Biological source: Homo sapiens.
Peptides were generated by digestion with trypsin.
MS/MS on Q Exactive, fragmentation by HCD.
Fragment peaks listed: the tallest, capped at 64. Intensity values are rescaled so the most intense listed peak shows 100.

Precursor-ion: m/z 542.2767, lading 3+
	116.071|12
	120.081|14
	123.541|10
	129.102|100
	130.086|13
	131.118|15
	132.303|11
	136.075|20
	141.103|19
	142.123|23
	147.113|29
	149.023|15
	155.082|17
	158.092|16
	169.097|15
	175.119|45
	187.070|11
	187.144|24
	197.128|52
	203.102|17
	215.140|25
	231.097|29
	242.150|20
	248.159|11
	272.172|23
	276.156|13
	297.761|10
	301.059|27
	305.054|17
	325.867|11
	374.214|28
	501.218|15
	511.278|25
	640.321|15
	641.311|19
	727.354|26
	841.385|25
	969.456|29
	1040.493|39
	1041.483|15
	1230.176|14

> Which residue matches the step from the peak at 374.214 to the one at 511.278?
A difference of 137.064 is observed; it matches histidine (H), residue mass 137.059.

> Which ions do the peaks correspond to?
197.128 b2-H2O, 175.119 y1, 1040.493 y9, 969.456 y8, 231.097 internal-TE, 374.214 y3, 727.354 y6, 841.385 y7, 215.140 b2, 511.278 y4, 187.144 a2, 242.150 internal-LQ, 641.311 y11++, 203.102 internal-TE-CO, 158.092 y1-NH3, 640.321 y5

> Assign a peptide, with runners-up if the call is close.
1. ITELQAQNSEHQAR (confidence 99%)

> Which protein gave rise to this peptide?
Progesterone-induced-blocking factor 1 (PIBF1, Q8WXW3), residues 513 to 526.

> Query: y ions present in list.
y1, y3, y4, y5, y6, y7, y8, y9 and y11.